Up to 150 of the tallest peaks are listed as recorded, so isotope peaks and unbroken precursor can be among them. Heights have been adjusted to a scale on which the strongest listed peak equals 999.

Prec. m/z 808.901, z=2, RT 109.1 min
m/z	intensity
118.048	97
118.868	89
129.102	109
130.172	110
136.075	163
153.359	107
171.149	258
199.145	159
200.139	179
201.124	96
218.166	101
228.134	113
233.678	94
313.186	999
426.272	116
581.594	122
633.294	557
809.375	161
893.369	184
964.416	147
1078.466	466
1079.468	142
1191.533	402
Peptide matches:
1. VVNIINAMEPEMEK 0.99
Modifications: none; Calculated monoisotopic mass: 1615.7950 Da; Share of listed intensity explained: 77%; Backbone bonds with an ion: 7 of 13; Neutral mass: 1615.787 Da
Explained peaks:
m/z 313.186: b3
m/z 633.294: y5
m/z 1078.466: y9
m/z 1191.533: y10
m/z 171.149: a2
m/z 893.369: y7
m/z 200.139: int. NI-CO
m/z 199.145: b2
m/z 964.416: y8
m/z 1079.468: y9 13C
m/z 426.272: b4
m/z 228.134: int. NI
m/z 129.102: y1-H2O

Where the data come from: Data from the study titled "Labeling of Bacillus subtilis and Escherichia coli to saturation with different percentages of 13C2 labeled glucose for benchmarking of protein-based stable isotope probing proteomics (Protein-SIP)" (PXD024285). Species listed for the study: Escherichia coli and Bacillus subtilis subsp. subtilis 6051-HGW. Proteins were subjected to digestion with trypsin. Spectra from Q Exactive Plus, fragmentation method HCD.